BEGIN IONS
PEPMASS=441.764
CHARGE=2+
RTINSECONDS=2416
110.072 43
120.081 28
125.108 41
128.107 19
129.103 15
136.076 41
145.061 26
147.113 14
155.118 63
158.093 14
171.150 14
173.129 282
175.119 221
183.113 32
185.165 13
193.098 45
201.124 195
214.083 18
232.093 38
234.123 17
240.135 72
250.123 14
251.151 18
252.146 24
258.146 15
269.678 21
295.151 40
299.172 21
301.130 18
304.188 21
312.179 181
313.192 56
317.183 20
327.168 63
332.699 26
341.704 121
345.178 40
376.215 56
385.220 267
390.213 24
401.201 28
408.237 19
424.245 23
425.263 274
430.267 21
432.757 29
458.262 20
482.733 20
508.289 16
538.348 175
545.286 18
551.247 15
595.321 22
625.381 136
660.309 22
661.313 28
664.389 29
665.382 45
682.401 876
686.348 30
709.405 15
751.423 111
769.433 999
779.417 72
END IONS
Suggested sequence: LSGSLLHR
Est. probability: 0.99
Mods: none
Chemical formula: C38H67N13O11
Monoisotopic mass: 881.5083 Da
Matched intensity: 86%
Source protein: Carbohydrate sulfotransferase 12 (CHST12, Q9NRB3)
Residues: 185-192
Organism: Homo sapiens
Stretches of unproven order: none
Explained peaks: 769.433 (y7) | 682.401 (y6) | 173.129 (a2) | 425.263 (y3) | 385.220 (y7^2+) | 175.119 (y1) | 201.124 (b2) | 312.179 (y2) | 538.348 (y4) | 625.381 (y5) | 341.704 (y6^2+) | 751.423 (y7-H2O) | 240.135 (b3-H2O) | 327.168 (b4-H2O) | 376.215 (y7-H2O^2+) | 313.192 (y5^2+) | 110.072 (Imm-H) | 345.178 (b4) | 295.151 (y2-NH3) | 232.093 (int SGS) | 183.113 (b2-H2O) | 432.757 (precursor-H2O^2+) | 664.389 (y6-H2O) | 145.061 (int SG) | 332.699 (y6-H2O^2+) | 269.678 (y4^2+) | 430.267 (a5) | 304.188 (y5-H2O^2+) | 458.262 (b5) | 317.183 (a4) | 408.237 (y3-NH3) | 251.151 (int LH) | 214.083 (int SGS-H2O) | 258.146 (b3) | 158.093 (y1-NH3)

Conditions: The sample derives from Homo sapiens. Acquired with HCD fragmentation.